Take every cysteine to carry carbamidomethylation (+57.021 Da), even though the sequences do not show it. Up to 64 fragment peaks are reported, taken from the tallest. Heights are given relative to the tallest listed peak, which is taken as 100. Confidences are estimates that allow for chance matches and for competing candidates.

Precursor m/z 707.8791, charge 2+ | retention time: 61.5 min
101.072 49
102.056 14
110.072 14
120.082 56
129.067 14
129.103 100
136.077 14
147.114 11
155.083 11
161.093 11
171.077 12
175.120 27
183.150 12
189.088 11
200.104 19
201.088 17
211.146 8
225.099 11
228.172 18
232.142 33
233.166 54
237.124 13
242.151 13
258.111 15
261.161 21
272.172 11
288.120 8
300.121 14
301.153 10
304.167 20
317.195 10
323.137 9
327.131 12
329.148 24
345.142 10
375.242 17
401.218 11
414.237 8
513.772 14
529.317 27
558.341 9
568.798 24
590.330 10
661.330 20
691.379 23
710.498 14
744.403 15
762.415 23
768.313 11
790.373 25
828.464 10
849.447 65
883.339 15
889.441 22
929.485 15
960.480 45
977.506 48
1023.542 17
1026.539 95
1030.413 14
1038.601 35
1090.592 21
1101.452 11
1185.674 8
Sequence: FIQPGGAGEALQAR
How sure: 0.85
Modified residues: none
Chemical formula: C62H99N19O19
Theoretical neutral mass: 1413.7365 Da
Matched intensity: 31%
Bonds covered: 6 of 13
Protein match: Carnitine O-acetyltransferase, mitochondrial (CAT2, Q5AMQ5)
Location: 84-97
Protein's organism: Candida albicans
Neutral mass: 1413.744 Da
Order not shown by the fragments: F1-I2, G5-A7, G8-E9, A10-A13
Peaks accounted for: 101.072: Q immonium, 102.056: E immonium, 120.082: F immonium, 175.120: y(1), 233.166: a(2), 258.111: internal-AGE, 261.161: b(2), 329.148: internal-AGEA, 513.772: y(11)(2+), 558.341: y(5), 568.798: y(12)-H2O(2+), 744.403: y(7), 929.485: y(10), 1026.539: y(11)

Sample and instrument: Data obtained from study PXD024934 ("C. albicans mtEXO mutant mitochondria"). The specimen is from Candida albicans. The sample was digested using trypsin. Instrument = LTQ Orbitrap Elite; fragmentation = HCD.